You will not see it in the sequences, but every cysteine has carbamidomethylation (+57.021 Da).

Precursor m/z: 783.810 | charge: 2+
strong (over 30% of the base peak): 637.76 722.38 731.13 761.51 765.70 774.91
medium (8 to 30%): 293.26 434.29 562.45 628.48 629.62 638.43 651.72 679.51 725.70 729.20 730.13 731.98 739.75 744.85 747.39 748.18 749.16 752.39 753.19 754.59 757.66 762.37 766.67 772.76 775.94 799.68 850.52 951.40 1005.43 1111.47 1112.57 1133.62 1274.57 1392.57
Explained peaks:
434.29: y3 +CVR
562.45: y5 +GA
722.38: y6 +C
850.52: y7 +Q
951.40: y8 +T
1111.47: y9 +C
1274.57: y10 +Y
637.76: y10(2+)
293.26: b2 +YE
1005.43: b7
1133.62: b9 +GA
1392.57: b11 +CV
774.91: precursor-H2O(2+)
1112.57: y9 iso1
Best hit: YEYCTQCGACVR, probability 0.99
Modified residues: only the fixed ones; Formula: C63H95N19O22S3; Matched intensity: 40%; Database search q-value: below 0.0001; Neutral mass: 1565.605 Da; Residues the ladder does not order: Y1-E2, G8-A9, C10-V11

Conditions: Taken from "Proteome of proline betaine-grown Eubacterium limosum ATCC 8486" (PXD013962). Sample: Eubacterium limosum. Sample details: strain: ATCC 8486; material: cells; medium: defined medium with 50 mM proline betaine; treatment: growth substrate proline betaine. Peptides were generated by digestion with trypsin. Instrument | Orbitrap Fusion. Fragments were measured at unit resolution, so match them within 0.5 m/z.